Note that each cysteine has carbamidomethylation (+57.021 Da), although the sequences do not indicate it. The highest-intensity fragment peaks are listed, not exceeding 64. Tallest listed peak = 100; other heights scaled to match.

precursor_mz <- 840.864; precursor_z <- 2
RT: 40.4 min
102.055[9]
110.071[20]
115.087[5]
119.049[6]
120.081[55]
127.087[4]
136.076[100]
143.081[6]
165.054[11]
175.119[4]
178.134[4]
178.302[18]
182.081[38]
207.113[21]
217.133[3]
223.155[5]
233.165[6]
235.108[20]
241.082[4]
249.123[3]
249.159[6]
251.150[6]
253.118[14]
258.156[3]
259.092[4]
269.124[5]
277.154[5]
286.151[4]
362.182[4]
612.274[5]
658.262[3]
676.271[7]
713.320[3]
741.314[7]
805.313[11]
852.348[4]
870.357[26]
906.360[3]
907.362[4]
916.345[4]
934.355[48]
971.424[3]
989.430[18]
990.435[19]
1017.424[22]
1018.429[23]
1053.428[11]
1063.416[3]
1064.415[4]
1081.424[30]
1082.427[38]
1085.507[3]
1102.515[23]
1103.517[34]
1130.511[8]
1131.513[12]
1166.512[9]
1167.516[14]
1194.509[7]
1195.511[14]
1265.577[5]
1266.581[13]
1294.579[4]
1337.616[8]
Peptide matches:
#1 ERM[Oxidation]NEEEFIYAAY, very strong, 99%
Modifications: oxidation on M3
Chemical formula: C74H105N17O26S
Species: Scylla paramamosain
Measured neutral mass: 1679.713 Da
Cleavage: one end was not made by the enzyme
Stretches of unproven order: E1-R2, M3-E5, Y10-A11
Peak labels:
102.055	a1
115.087	int(AA-CO)
120.081	immonium F
136.076	immonium Y
143.081	int(AA)
182.081	y1
235.108	y2-H2O
241.082	int(EE-H2O)
249.159	int(IY-CO)
253.118	y2
258.156	a2
259.092	int(EE)
269.124	b2-NH3
277.154	int(IY)
286.151	b2
612.274	b5-CH4SO
658.262	b5-H2O
676.271	b5
741.314	b12-H2O²⁺
805.313	b6
870.357	b7-CH4SO
906.360	a7
916.345	b7-H2O
934.355	b7
1017.424	b8-CH4SO
1018.429	b8-CH4SO M+1
1053.428	a8
1063.416	b8-H2O
1081.424	b8
1082.427	b8 M+1
1130.511	b9-CH4SO
1166.512	a9
1194.509	b9

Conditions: The sample derives from Scylla paramamosain. Proteins were subjected to digestion with trypsin. Mass spectrometer Orbitrap Fusion Lumos, fragmentation HCD.